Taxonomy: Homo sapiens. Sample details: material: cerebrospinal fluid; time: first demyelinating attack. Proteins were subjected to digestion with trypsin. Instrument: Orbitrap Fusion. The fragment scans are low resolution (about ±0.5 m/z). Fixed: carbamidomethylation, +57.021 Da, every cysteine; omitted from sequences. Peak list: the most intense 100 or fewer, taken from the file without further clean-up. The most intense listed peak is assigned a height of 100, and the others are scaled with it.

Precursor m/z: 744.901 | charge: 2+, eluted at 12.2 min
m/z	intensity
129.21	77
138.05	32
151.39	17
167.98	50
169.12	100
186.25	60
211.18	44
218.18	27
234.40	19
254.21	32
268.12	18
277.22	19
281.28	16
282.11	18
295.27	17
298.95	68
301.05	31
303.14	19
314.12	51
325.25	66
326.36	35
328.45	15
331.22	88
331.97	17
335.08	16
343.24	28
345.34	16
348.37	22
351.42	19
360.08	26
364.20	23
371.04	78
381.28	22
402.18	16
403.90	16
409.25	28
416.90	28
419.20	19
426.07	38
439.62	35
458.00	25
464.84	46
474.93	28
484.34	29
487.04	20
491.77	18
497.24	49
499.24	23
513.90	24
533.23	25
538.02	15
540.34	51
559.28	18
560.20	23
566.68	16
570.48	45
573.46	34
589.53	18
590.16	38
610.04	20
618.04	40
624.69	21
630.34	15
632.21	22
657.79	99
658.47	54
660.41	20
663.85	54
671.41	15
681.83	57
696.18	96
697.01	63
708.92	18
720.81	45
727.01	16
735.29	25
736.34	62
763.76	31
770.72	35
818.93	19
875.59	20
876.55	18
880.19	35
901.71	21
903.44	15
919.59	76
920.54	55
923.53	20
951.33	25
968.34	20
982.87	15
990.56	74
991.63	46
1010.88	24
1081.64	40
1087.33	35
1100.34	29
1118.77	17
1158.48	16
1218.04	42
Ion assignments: 331.22 is y2+ | 343.24 is a3+ | 403.90 is y6++ | 499.24 is b4+ | 570.48 is b5+ | 736.34 is prec-H2O++ | 919.59 is y7+ | 920.54 is y7+ isotope | 990.56 is y8+ | 991.63 is y8+ isotope | 1118.77 is y9+ | 1158.48 is b10+
Suggested sequence: EKIQAIIDSCRR (confidence 85%)
Modified residues: only the fixed ones
Molecular formula: C61H109N21O20S
Calculated mass: 1487.7878 Da
Matched intensity: 16%
Backbone bonds with an ion: 5 of 11
Source protein: Nucleolar protein 4 (NOL4, O94818)
Protein's organism: Homo sapiens
Observed mass: 1487.787 Da
Order not fixed by the main ion series: E1-I3, I7-C10